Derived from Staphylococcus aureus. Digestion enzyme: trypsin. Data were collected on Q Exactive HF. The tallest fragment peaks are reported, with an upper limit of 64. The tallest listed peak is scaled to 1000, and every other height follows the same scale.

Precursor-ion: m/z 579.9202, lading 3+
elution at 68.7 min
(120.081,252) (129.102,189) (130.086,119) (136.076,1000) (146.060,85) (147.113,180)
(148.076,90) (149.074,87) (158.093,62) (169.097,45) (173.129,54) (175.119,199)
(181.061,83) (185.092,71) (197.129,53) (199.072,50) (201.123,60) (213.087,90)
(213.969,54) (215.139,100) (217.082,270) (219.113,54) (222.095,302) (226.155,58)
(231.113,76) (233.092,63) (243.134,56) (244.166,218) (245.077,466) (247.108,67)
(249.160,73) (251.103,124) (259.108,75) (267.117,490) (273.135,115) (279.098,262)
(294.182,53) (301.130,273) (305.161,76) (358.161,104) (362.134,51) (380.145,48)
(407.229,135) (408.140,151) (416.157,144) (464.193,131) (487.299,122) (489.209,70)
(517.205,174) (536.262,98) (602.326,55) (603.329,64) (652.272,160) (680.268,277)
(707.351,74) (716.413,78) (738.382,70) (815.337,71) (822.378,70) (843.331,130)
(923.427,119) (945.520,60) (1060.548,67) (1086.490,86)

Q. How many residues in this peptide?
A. 13 residues in total.

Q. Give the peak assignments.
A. 147.113 = y1, 244.166 = y2, 407.229 = y3, 707.351 = y5, 822.378 = y6, 923.427 = y7, 1086.490 = y8, 815.337 = b6, 129.102 = y1-18, 130.086 = y1-17, 226.155 = y2-18, 267.117 = a2, 358.161 = internal DEL, 362.134 = internal YTD-18, 380.145 = internal YTD, 408.140 = internal YDE, 416.157 = internal DYH, 464.193 = internal YHY, 517.205 = internal TDYH, 136.076 = immonium Y

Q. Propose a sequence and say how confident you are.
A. MYDELYTDYHYPK (very strong, 99%)

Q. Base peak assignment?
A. For m/z 136.076, the assignment is immonium Y: the immonium ion of tyrosine.

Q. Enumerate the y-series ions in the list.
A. y1, y2, y3, y5, y6, y7 and y8.

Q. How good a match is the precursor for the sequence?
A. Taking 579.9204 as the calculated m/z, the error equals -0.3 ppm.

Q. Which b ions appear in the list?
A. b6.